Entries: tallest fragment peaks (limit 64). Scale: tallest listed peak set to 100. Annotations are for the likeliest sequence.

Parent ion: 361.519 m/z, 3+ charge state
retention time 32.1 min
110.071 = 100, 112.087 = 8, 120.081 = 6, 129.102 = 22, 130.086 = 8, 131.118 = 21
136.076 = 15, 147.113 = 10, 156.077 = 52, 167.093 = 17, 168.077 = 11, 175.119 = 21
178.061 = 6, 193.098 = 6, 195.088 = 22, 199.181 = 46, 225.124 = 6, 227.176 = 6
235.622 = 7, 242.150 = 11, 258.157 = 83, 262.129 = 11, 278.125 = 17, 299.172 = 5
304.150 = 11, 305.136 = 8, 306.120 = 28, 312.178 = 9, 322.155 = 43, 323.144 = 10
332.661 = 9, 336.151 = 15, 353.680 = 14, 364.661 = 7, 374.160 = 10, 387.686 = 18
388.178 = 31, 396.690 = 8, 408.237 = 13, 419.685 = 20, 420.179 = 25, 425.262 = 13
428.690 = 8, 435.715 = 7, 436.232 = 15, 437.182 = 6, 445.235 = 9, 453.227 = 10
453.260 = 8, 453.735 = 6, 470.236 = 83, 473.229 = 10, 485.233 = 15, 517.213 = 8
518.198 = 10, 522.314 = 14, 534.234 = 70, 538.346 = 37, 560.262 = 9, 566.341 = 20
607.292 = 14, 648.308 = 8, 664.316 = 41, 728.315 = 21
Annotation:
| m/z | ion |
|---|---|
| 175.119 | y1 +R |
| 322.155 | y2 +M[Oxidation] |
| 437.182 | y3 +D |
| 534.234 | y4 +P |
| 336.151 | y5++ +H |
| 728.315 | y6 +G |
| 364.661 | y6++ |
| 428.690 | y7++ +Q |
| 485.233 | y8++ +L |
| 227.176 | b2 +IL |
| 258.157 | y2-CH4SO |
| 470.236 | y4-CH4SO |
| 517.213 | y4-NH3 |
| 607.292 | y5-CH4SO |
| 304.150 | y5-CH4SO++ |
| 664.316 | y6-CH4SO |
| 332.661 | y6-CH4SO++ |
| 396.690 | y7-CH4SO++ |
| 419.685 | y7-H2O++ |
| 420.179 | y7-NH3++ |
| 199.181 | a2 |
| 299.172 | int. LQG |
| 323.144 | int. QGH |
| 436.232 | int. LQGH |
| 110.071 | immonium H |
| 112.087 | immonium R-NH3 |
Matches:
1. ILQGHPDM[Oxidation]R	secure, 99%
Modified residues: oxidation on M8
Calculated monoisotopic mass: 1081.5339 Da
Share of listed intensity explained: 56%
Bond coverage: 8 of 8
Precursor neutral mass: 1081.535 Da
Residues the ladder does not order: none

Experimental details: Protease used: trypsin. Acquisition: HCD on Orbitrap Exploris 480.